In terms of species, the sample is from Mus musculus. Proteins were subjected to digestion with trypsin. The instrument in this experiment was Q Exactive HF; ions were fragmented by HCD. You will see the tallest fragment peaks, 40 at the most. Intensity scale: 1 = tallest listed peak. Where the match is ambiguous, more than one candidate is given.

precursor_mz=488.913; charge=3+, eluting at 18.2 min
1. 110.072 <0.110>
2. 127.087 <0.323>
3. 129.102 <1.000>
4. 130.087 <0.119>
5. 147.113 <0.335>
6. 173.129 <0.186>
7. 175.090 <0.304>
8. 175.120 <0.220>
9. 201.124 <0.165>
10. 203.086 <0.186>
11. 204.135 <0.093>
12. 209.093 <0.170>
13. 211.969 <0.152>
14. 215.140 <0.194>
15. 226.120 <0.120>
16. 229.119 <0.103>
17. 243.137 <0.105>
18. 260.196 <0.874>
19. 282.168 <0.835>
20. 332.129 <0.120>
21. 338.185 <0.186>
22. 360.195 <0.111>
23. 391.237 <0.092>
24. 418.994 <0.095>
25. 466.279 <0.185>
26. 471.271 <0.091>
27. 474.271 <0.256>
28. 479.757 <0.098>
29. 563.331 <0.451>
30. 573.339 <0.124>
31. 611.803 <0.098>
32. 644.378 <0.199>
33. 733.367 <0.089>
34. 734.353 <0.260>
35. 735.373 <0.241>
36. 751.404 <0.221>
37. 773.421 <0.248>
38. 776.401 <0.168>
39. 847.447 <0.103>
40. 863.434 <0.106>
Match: NKMDIQGDPKYR, probability 0.98
Mods: none; Chemical formula: C62H101N19O20S; Calculated monoisotopic mass: 1463.7191 Da; Intensity explained: 28%; From protein: Myosin-binding protein H (Mybph, P70402); Protein's organism: Mus musculus
Peak annotations: [(282.168, "y4++"), (563.331, "y4"), (735.373, "y6"), (175.120, "y1"), (338.185, "y2"), (466.279, "y3"), (226.120, "b2-NH3"), (863.434, "y7"), (611.803, "y10++"), (479.757, "y8-H2O++")]